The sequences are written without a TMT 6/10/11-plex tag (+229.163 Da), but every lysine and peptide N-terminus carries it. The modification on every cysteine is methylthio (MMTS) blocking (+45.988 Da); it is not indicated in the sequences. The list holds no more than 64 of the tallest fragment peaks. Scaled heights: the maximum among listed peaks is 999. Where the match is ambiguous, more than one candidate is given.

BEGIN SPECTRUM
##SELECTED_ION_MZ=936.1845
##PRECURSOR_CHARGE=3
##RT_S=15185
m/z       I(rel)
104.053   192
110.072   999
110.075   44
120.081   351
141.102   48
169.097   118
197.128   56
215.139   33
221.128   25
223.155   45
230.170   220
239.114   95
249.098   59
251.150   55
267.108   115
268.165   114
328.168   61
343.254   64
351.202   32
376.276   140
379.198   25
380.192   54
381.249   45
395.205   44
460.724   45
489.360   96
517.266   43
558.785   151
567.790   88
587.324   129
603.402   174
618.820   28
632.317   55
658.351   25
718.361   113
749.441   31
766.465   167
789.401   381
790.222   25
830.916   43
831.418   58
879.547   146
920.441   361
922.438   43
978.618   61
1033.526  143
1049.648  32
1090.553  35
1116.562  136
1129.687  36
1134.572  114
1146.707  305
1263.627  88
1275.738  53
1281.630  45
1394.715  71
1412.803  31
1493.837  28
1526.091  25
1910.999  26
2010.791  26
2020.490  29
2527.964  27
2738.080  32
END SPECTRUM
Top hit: IEDMAMLTFLHEPAVLYNLK (prob. 0.99)
Modifications: only the fixed ones
Formula: C124[13C]8H210N26[15N]2O34S2
Theoretical neutral mass: 2805.5215 Da
Precursor mass error: +3.6 ppm
Explained intensity: 86%
Bonds covered: 18 of 19
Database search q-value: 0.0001
Protein match: Myosin-7 (MYH7, G1TW48)
Protein positions: 87-106
Neutral mass: 2805.532 Da
Identified fragments:
| m/z | ion |
|---|---|
| 104.053 | M immonium |
| 110.072 | H immonium |
| 120.081 | F immonium |
| 141.102 | int. PA-CO |
| 169.097 | int. PA |
| 197.128 | int. LT-H2O |
| 215.139 | int. LT |
| 223.155 | int. LH-CO |
| 230.170 | whole tag |
| 239.114 | int. HE-CO |
| 249.098 | int. HE-H2O |
| 251.150 | int. LH |
| 267.108 | int. HE |
| 268.165 | int. PAV |
| 343.254 | b1 |
| 376.276 | y1 |
| 380.192 | int. LHE |
| 381.249 | int. PAVL |
| 489.360 | y2 |
| 587.324 | b3 |
| 603.402 | y3 |
| 658.351 | int. PAVLYN |
| 718.361 | b4 |
| 749.441 | y4-NH3 |
| 766.465 | y4 |
| 789.401 | b5 |
| 830.916 | b12^2 |
| 831.418 | b12^2+i |
| 879.547 | y5 |
| 920.441 | b6 |
| 978.618 | y6 |
| 1033.526 | b7 |
| 1049.648 | y7 |
| 1116.562 | b8-H2O |
| 1129.687 | y8-NH3 |
| 1134.572 | b8 |
| 1146.707 | y8 |
| 1263.627 | b9-H2O |
| 1275.738 | y9 |
| 1281.630 | b9 |
| 1394.715 | b10 |
| 1412.803 | y10 |

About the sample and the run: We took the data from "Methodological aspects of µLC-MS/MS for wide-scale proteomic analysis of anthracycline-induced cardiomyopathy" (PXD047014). The sample originates from Oryctolagus cuniculus. Experimental condition: strain: New Zealand White; material: left ventricular myocardium; tmt channels: daunorubicin-treated and saline control, 3 animals each. Digest: trypsin. Spectra were recorded on Q Exactive using HCD fragmentation.